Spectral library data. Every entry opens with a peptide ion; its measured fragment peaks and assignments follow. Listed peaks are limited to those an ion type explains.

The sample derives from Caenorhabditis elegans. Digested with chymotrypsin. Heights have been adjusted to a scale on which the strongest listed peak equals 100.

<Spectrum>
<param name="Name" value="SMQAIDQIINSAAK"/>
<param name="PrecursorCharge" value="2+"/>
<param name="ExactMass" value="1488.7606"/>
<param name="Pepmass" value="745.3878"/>
<peakList>
  <peak peak_mz="129.102" relInt="6.96" ion="y1-H2O"/>
  <peak peak_mz="130.086" relInt="3.07" ion="y1-NH3"/>
  <peak peak_mz="143.082" relInt="40.26" ion="internal AA"/>
  <peak peak_mz="147.113" relInt="7.73" ion="y1"/>
  <peak peak_mz="157.134" relInt="4.63" ion="internal AI-CO"/>
  <peak peak_mz="172.108" relInt="12.24" ion="internal QA-CO"/>
  <peak peak_mz="185.129" relInt="4.10" ion="internal AI"/>
  <peak peak_mz="191.085" relInt="61.18" ion="a2"/>
  <peak peak_mz="200.103" relInt="24.00" ion="internal QA"/>
  <peak peak_mz="202.083" relInt="4.92" ion="internal NS"/>
  <peak peak_mz="218.150" relInt="17.37" ion="y2"/>
  <peak peak_mz="219.080" relInt="30.25" ion="b2"/>
  <peak peak_mz="228.135" relInt="3.13" ion="internal IN"/>
  <peak peak_mz="242.150" relInt="3.02" ion="internal QI"/>
  <peak peak_mz="244.093" relInt="28.15" ion="internal DQ"/>
  <peak peak_mz="255.109" relInt="2.60" ion="internal NSA-H2O"/>
  <peak peak_mz="260.107" relInt="9.42" ion="internal MQ"/>
  <peak peak_mz="273.121" relInt="5.30" ion="internal NSA"/>
  <peak peak_mz="289.187" relInt="12.63" ion="y3"/>
  <peak peak_mz="300.156" relInt="3.45" ion="internal AID"/>
  <peak peak_mz="313.187" relInt="10.08" ion="internal QAI"/>
  <peak peak_mz="315.167" relInt="3.12" ion="internal INS"/>
  <peak peak_mz="329.128" relInt="6.25" ion="b3-H2O"/>
  <peak peak_mz="331.144" relInt="6.22" ion="internal MQA"/>
  <peak peak_mz="341.219" relInt="2.78" ion="internal IIN"/>
  <peak peak_mz="344.157" relInt="6.60" ion="internal NSAA"/>
  <peak peak_mz="347.139" relInt="69.97" ion="b3"/>
  <peak peak_mz="357.177" relInt="38.84" ion="internal IDQ"/>
  <peak peak_mz="376.220" relInt="28.37" ion="y4"/>
  <peak peak_mz="386.205" relInt="3.41" ion="internal INSA"/>
  <peak peak_mz="390.181" relInt="4.05" ion="a4"/>
  <peak peak_mz="400.165" relInt="9.42" ion="b4-H2O"/>
  <peak peak_mz="418.176" relInt="55.62" ion="b4"/>
  <peak peak_mz="428.215" relInt="18.01" ion="internal QAID"/>
  <peak peak_mz="470.262" relInt="18.32" ion="internal IDQI"/>
  <peak peak_mz="473.236" relInt="8.08" ion="y5-NH3"/>
  <peak peak_mz="490.263" relInt="59.86" ion="y5"/>
  <peak peak_mz="531.262" relInt="4.09" ion="b5"/>
  <peak peak_mz="586.320" relInt="4.12" ion="y6-NH3"/>
  <peak peak_mz="603.347" relInt="55.96" ion="y6"/>
  <peak peak_mz="716.431" relInt="27.20" ion="y7"/>
  <peak peak_mz="826.476" relInt="4.25" ion="y8-H2O"/>
  <peak peak_mz="827.463" relInt="21.03" ion="y8-NH3"/>
  <peak peak_mz="844.490" relInt="28.12" ion="y8"/>
  <peak peak_mz="941.508" relInt="4.69" ion="y9-H2O"/>
  <peak peak_mz="942.489" relInt="11.15" ion="y9-NH3"/>
  <peak peak_mz="959.517" relInt="100.00" ion="y9"/>
  <peak peak_mz="1055.571" relInt="5.19" ion="y10-NH3"/>
  <peak peak_mz="1072.599" relInt="56.25" ion="y10"/>
  <peak peak_mz="1125.625" relInt="3.08" ion="y11-H2O"/>
  <peak peak_mz="1143.637" relInt="50.05" ion="y11"/>
  <peak peak_mz="1253.688" relInt="20.86" ion="y12-H2O"/>
  <peak peak_mz="1254.669" relInt="11.61" ion="y12-NH3"/>
  <peak peak_mz="1271.696" relInt="7.29" ion="y12"/>
</peakList>
</Spectrum>
Match confidence: confident, 99%

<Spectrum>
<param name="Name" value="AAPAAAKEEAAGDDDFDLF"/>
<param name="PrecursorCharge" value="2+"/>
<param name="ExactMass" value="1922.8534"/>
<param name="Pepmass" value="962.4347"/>
<peakList>
  <peak peak_mz="166.087" relInt="17.89" ion="y1"/>
  <peak peak_mz="212.140" relInt="6.76" ion="a3"/>
  <peak peak_mz="240.135" relInt="100.00" ion="b3"/>
  <peak peak_mz="244.093" relInt="11.07" ion="internal AGD"/>
  <peak peak_mz="271.176" relInt="7.25" ion="internal AAK"/>
  <peak peak_mz="279.171" relInt="22.74" ion="y2"/>
  <peak peak_mz="283.177" relInt="20.94" ion="a4"/>
  <peak peak_mz="288.083" relInt="14.62" ion="internal GDD"/>
  <peak peak_mz="311.172" relInt="83.51" ion="b4"/>
  <peak peak_mz="315.128" relInt="6.51" ion="internal AAGD"/>
  <peak peak_mz="330.130" relInt="10.15" ion="internal EEA"/>
  <peak peak_mz="346.089" relInt="20.30" ion="internal DDD"/>
  <peak peak_mz="354.214" relInt="10.15" ion="a5"/>
  <peak peak_mz="359.119" relInt="8.56" ion="internal AGDD"/>
  <peak peak_mz="376.187" relInt="8.33" ion="y3-H2O"/>
  <peak peak_mz="378.130" relInt="29.14" ion="internal DDF"/>
  <peak peak_mz="382.209" relInt="52.35" ion="b5"/>
  <peak peak_mz="403.111" relInt="27.88" ion="internal GDDD"/>
  <peak peak_mz="420.219" relInt="6.14" ion="b9(2+)"/>
  <peak peak_mz="425.250" relInt="10.26" ion="a6"/>
  <peak peak_mz="439.267" relInt="18.74" ion="internal PAAAK"/>
  <peak peak_mz="453.247" relInt="27.56" ion="b6"/>
  <peak peak_mz="458.224" relInt="10.79" ion="internal AKEE"/>
  <peak peak_mz="493.158" relInt="11.40" ion="internal DDDF"/>
  <peak peak_mz="511.253" relInt="10.52" ion="b12-NH3(2+)"/>
  <peak peak_mz="568.310" relInt="17.04" ion="internal PAAAKE"/>
  <peak peak_mz="692.374" relInt="10.75" ion="b8-H2O"/>
  <peak peak_mz="710.384" relInt="16.73" ion="b8"/>
  <peak peak_mz="811.432" relInt="7.34" ion="a9"/>
  <peak peak_mz="821.414" relInt="8.00" ion="b9-H2O"/>
  <peak peak_mz="839.428" relInt="70.02" ion="b9"/>
  <peak peak_mz="892.447" relInt="6.42" ion="b10-H2O"/>
  <peak peak_mz="910.464" relInt="20.46" ion="b10"/>
  <peak peak_mz="981.506" relInt="11.45" ion="b11"/>
  <peak peak_mz="1153.548" relInt="9.51" ion="b13"/>
  <peak peak_mz="1383.610" relInt="16.62" ion="b15"/>
  <peak peak_mz="1645.698" relInt="9.26" ion="b17"/>
</peakList>
</Spectrum>
Match confidence: confident, 98%

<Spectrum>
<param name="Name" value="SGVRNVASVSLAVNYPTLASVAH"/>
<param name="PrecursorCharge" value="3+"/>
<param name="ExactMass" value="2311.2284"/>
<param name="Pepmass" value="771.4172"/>
<peakList>
  <peak peak_mz="156.077" relInt="20.13" ion="y1"/>
  <peak peak_mz="157.134" relInt="8.09" ion="internal LA-CO"/>
  <peak peak_mz="171.113" relInt="11.21" ion="internal VA"/>
  <peak peak_mz="181.098" relInt="11.23" ion="internal PT-H2O"/>
  <peak peak_mz="185.129" relInt="11.81" ion="internal LA"/>
  <peak peak_mz="199.107" relInt="10.31" ion="internal PT"/>
  <peak peak_mz="214.119" relInt="8.86" ion="internal NV"/>
  <peak peak_mz="227.114" relInt="27.27" ion="y2"/>
  <peak peak_mz="326.181" relInt="10.33" ion="y3"/>
  <peak peak_mz="383.230" relInt="14.10" ion="internal PTLA"/>
  <peak peak_mz="413.215" relInt="18.69" ion="y4"/>
  <peak peak_mz="426.740" relInt="14.42" ion="b9-H2O(2+)"/>
  <peak peak_mz="479.259" relInt="16.61" ion="b10(2+)"/>
  <peak peak_mz="484.253" relInt="9.63" ion="y5"/>
  <peak peak_mz="571.323" relInt="8.74" ion="b12(2+)"/>
  <peak peak_mz="684.379" relInt="38.94" ion="b7"/>
  <peak peak_mz="753.404" relInt="29.79" ion="b8-H2O"/>
  <peak peak_mz="777.429" relInt="10.03" ion="y8-H2O"/>
  <peak peak_mz="795.438" relInt="46.51" ion="y8"/>
  <peak peak_mz="842.486" relInt="14.69" ion="a9"/>
  <peak peak_mz="870.482" relInt="25.90" ion="b9"/>
  <peak peak_mz="939.504" relInt="100.00" ion="b10-H2O"/>
  <peak peak_mz="957.514" relInt="49.02" ion="b10"/>
  <peak peak_mz="1042.600" relInt="18.48" ion="a11"/>
  <peak peak_mz="1070.603" relInt="20.39" ion="b11"/>
  <peak peak_mz="1072.547" relInt="17.48" ion="y10"/>
  <peak peak_mz="1113.638" relInt="15.73" ion="a12"/>
  <peak peak_mz="1141.637" relInt="32.57" ion="b12"/>
</peakList>
</Spectrum>
Match confidence: confident, 99%

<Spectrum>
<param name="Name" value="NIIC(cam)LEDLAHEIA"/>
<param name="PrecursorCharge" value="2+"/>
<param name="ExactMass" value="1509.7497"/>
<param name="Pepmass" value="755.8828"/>
<peakList>
  <peak peak_mz="133.043" relInt="1.75" ion="imm(C(cam))"/>
  <peak peak_mz="200.140" relInt="100.00" ion="a2"/>
  <peak peak_mz="209.104" relInt="3.87" ion="internal AH"/>
  <peak peak_mz="228.135" relInt="51.17" ion="b2"/>
  <peak peak_mz="239.114" relInt="3.13" ion="internal HE-CO"/>
  <peak peak_mz="246.127" relInt="7.29" ion="internal IC(cam)-CO"/>
  <peak peak_mz="249.099" relInt="1.79" ion="internal HE-H2O"/>
  <peak peak_mz="267.109" relInt="13.13" ion="internal HE"/>
  <peak peak_mz="274.122" relInt="13.37" ion="internal IC(cam)"/>
  <peak peak_mz="322.188" relInt="3.24" ion="internal LAH"/>
  <peak peak_mz="338.146" relInt="8.05" ion="internal AHE"/>
  <peak peak_mz="340.150" relInt="1.53" ion="internal LED-H2O"/>
  <peak peak_mz="341.219" relInt="12.10" ion="b3"/>
  <peak peak_mz="358.162" relInt="2.58" ion="internal LED"/>
  <peak peak_mz="362.183" relInt="3.02" ion="internal HEI-H2O"/>
  <peak peak_mz="380.193" relInt="7.53" ion="internal HEI"/>
  <peak peak_mz="387.206" relInt="2.20" ion="internal IIC(cam)"/>
  <peak peak_mz="403.164" relInt="3.14" ion="internal C(cam)LE"/>
  <peak peak_mz="437.216" relInt="1.47" ion="internal DLAH"/>
  <peak peak_mz="451.231" relInt="10.05" ion="y4-H2O"/>
  <peak peak_mz="469.241" relInt="20.32" ion="y4"/>
  <peak peak_mz="501.250" relInt="3.29" ion="b4"/>
  <peak peak_mz="518.191" relInt="7.11" ion="internal C(cam)LED"/>
  <peak peak_mz="540.277" relInt="4.46" ion="y5"/>
  <peak peak_mz="653.362" relInt="2.35" ion="y6"/>
  <peak peak_mz="768.390" relInt="3.41" ion="y7"/>
  <peak peak_mz="879.421" relInt="2.83" ion="y8-H2O"/>
  <peak peak_mz="897.429" relInt="5.42" ion="y8"/>
  <peak peak_mz="1010.514" relInt="7.65" ion="y9"/>
  <peak peak_mz="1152.527" relInt="1.84" ion="y10-H2O"/>
  <peak peak_mz="1170.544" relInt="12.19" ion="y10"/>
  <peak peak_mz="1283.624" relInt="11.00" ion="y11"/>
</peakList>
</Spectrum>
Match confidence: confident, 99%

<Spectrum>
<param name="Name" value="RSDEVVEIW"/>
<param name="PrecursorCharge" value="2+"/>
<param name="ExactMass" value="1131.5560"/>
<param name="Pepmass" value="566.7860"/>
<peakList>
  <peak peak_mz="159.092" relInt="6.65" ion="imm(W)"/>
  <peak peak_mz="201.124" relInt="3.70" ion="internal EV-CO"/>
  <peak peak_mz="205.098" relInt="27.47" ion="y1"/>
  <peak peak_mz="229.119" relInt="4.85" ion="internal EV"/>
  <peak peak_mz="318.182" relInt="5.76" ion="y2"/>
  <peak peak_mz="359.168" relInt="6.18" ion="b3"/>
  <peak peak_mz="488.211" relInt="11.02" ion="b4"/>
  <peak peak_mz="559.287" relInt="2.82" ion="a5"/>
  <peak peak_mz="587.280" relInt="23.32" ion="b5"/>
  <peak peak_mz="658.354" relInt="8.25" ion="a6"/>
  <peak peak_mz="669.324" relInt="1.74" ion="b6-NH3"/>
  <peak peak_mz="686.350" relInt="22.20" ion="b6"/>
  <peak peak_mz="787.397" relInt="24.12" ion="a7"/>
  <peak peak_mz="798.362" relInt="2.96" ion="b7-NH3"/>
  <peak peak_mz="815.392" relInt="100.00" ion="b7"/>
  <peak peak_mz="900.479" relInt="12.56" ion="a8"/>
  <peak peak_mz="928.476" relInt="15.97" ion="b8"/>
</peakList>
</Spectrum>
Match confidence: confident, 99%

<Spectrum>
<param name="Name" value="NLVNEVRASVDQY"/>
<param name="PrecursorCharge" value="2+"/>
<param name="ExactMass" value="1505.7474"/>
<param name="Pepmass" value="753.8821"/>
<peakList>
  <peak peak_mz="182.081" relInt="12.21" ion="y1"/>
  <peak peak_mz="200.140" relInt="100.00" ion="a2"/>
  <peak peak_mz="211.108" relInt="2.97" ion="b2-NH3"/>
  <peak peak_mz="226.083" relInt="3.88" ion="internal NE-H2O"/>
  <peak peak_mz="228.135" relInt="49.68" ion="b2"/>
  <peak peak_mz="244.093" relInt="18.93" ion="internal NE"/>
  <peak peak_mz="292.130" relInt="12.78" ion="y2-H2O"/>
  <peak peak_mz="309.193" relInt="3.78" ion="b3-H2O"/>
  <peak peak_mz="310.140" relInt="2.98" ion="y2"/>
  <peak peak_mz="325.152" relInt="2.93" ion="internal VNE-H2O"/>
  <peak peak_mz="327.204" relInt="29.15" ion="b3"/>
  <peak peak_mz="343.163" relInt="7.51" ion="internal VNE"/>
  <peak peak_mz="408.141" relInt="7.59" ion="y3-NH3"/>
  <peak peak_mz="499.264" relInt="2.48" ion="internal NEVR"/>
  <peak peak_mz="570.290" relInt="2.96" ion="b5"/>
  <peak peak_mz="825.465" relInt="4.07" ion="b7"/>
  <peak peak_mz="838.411" relInt="10.39" ion="y7"/>
  <peak peak_mz="937.478" relInt="17.03" ion="y8"/>
  <peak peak_mz="955.535" relInt="3.45" ion="a9"/>
  <peak peak_mz="983.527" relInt="7.23" ion="b9"/>
  <peak peak_mz="1066.524" relInt="8.95" ion="y9"/>
  <peak peak_mz="1163.544" relInt="8.19" ion="y10-NH3"/>
  <peak peak_mz="1180.567" relInt="54.25" ion="y10"/>
  <peak peak_mz="1197.627" relInt="26.34" ion="b11"/>
  <peak peak_mz="1279.634" relInt="35.47" ion="y11"/>
</peakList>
</Spectrum>
Match confidence: confident, 99%